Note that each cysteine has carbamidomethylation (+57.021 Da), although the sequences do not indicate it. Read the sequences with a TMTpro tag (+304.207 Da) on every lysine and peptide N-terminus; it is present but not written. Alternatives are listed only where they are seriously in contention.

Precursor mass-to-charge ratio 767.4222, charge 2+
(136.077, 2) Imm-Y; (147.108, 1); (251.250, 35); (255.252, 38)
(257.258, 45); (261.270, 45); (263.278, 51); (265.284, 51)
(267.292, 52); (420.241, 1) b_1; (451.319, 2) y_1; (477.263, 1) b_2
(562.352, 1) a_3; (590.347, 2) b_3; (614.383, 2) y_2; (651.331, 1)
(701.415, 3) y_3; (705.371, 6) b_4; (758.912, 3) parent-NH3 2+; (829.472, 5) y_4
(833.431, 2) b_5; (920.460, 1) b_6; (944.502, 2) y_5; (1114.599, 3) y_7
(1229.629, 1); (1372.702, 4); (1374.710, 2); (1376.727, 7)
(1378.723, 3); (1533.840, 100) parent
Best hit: N[+0.9840]GIDQSYK
Est. probability: 90%
Intensity explained: 29% | Precursor neutral mass: 1532.830 Da | Stretches of unproven order: none

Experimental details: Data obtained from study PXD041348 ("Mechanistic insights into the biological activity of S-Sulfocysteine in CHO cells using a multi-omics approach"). Sample species: Cricetulus griseus. Sample conditions: run type: fraction series; strain: CHO-K1 GS; material: cells; extract: tryptic peptides, high pH reversed-phase fraction; fraction: fraction 2. Digestion of the proteins employed trypsin. Tandem mass spectra were obtained on timsTOF Pro.